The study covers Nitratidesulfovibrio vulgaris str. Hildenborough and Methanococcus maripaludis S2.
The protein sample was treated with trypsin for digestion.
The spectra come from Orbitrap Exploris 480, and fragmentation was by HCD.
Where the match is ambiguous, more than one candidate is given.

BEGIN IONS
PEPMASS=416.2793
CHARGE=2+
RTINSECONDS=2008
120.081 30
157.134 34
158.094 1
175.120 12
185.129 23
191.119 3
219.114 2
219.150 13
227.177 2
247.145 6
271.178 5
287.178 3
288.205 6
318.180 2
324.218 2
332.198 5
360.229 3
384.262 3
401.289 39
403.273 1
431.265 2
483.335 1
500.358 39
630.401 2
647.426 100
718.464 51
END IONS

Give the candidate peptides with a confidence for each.
1. LAFVILR: firm, 99%

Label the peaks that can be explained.
m/z 647.43: y5+
m/z 718.46: y6+
m/z 500.36: y4+
m/z 401.29: y3+
m/z 157.13: a2+
m/z 120.08: Imm-F
m/z 185.13: b2+
m/z 219.15: internal FV-CO
m/z 175.12: y1+
m/z 247.15: internal FV
m/z 288.21: y2+
m/z 271.18: y2-NH3+
m/z 332.20: b3+
m/z 384.26: y3-NH3+
m/z 191.12: internal AF-CO
m/z 360.23: internal FVI
m/z 324.22: y5++
m/z 318.18: internal AFV
m/z 219.11: internal AF
m/z 630.40: y5-NH3+
m/z 227.18: internal IL
m/z 431.27: b4+
m/z 158.09: y1-NH3+
m/z 483.34: y4-NH3+
m/z 403.27: a4+

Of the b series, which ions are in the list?
b2, b3 and b4.

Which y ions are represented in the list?
y1, y2, y3, y4, y5 and y6.

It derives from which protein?
Aspartate--tRNA(Asp/Asn) ligase (aspS, Q6LWU0, Methanococcus maripaludis), residues 40 to 46.